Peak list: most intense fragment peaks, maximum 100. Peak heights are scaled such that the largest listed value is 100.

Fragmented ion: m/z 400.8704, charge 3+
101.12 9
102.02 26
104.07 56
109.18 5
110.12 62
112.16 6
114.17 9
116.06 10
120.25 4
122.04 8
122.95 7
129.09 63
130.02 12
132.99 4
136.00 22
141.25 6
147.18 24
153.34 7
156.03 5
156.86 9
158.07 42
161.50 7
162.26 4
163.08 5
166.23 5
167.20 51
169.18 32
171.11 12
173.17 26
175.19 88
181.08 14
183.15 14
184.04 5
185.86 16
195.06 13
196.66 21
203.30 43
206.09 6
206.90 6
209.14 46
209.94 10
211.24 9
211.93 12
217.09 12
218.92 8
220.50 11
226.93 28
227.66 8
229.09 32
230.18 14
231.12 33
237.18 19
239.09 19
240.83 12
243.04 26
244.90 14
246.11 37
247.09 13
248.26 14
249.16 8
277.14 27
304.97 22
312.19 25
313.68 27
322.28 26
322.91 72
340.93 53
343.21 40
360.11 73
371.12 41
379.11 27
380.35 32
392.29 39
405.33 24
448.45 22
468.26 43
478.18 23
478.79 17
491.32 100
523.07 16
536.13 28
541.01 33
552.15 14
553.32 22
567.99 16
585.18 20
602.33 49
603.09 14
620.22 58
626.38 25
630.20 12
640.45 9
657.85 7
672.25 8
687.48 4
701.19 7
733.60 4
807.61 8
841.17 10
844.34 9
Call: KHAMLEMNAR
Est. probability: 0.99
Next best: none found
Monoisotopic mass: 1199.5903 Da
Error: -0.8 ppm
Explained intensity: 28%
Measured neutral mass: 1199.589 Da
Stretches of unproven order: K1-A3, M4-L5
Assigned peaks: 101.12 is a1+, 104.07 is imm M, 110.12 is imm H, 169.18 is b3++, 175.19 is y1+, 246.11 is y2+, 343.21 is b9+++ or y3-NH3+, 360.11 is y3+, 468.26 is b4+ or y8++, 478.18 is b8++, 491.32 is y4+, 620.22 is y5+

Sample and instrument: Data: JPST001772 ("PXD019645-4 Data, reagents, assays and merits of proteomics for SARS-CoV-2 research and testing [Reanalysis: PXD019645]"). Digestion protease: trypsin. Spectra from Orbitrap Fusion Lumos. Expect fragment mass errors of up to 0.5 m/z.